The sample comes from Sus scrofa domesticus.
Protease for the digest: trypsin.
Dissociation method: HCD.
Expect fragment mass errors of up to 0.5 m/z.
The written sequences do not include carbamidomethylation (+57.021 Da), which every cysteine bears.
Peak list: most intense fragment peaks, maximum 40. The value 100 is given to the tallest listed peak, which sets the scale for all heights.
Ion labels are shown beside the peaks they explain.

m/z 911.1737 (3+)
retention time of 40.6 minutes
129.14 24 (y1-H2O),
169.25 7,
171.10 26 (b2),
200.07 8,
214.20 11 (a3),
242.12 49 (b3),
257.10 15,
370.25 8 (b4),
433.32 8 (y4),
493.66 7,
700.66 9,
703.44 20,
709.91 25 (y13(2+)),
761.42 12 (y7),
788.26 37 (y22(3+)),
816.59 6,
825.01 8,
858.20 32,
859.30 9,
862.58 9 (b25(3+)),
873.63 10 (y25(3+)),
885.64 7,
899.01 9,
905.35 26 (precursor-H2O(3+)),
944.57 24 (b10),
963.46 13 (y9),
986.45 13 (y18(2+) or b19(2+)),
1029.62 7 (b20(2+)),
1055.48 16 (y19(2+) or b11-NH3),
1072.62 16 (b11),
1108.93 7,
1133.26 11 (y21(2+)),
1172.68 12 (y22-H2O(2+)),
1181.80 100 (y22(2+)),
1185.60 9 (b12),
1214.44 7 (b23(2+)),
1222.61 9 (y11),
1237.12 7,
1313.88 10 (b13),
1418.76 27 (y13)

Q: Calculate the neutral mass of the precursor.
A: Result 2730.499 Da; calc: (m/z − 1.00728) × 3.

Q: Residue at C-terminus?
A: Lysine (K).

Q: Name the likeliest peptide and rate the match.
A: {"(+42.01)-AGAQPGVHALQLKPVCVSDSLKKGTK": "firm"}

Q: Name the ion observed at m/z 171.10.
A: The ion b2 accounts for m/z 171.10: the first 2 residues (AG), charge 1+.

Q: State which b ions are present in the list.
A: b2, b3, b4, b10, b11, b12, b13, b20, b23 and b25.

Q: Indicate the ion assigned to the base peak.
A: m/z 1181.80 is assigned as y22(2+), that is, the last 22 residues (PGVHALQLKPVCVSDSLKKGTK), charge 2+.

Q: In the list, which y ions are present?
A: y4, y7, y9, y11, y13, y21, y22 and y25.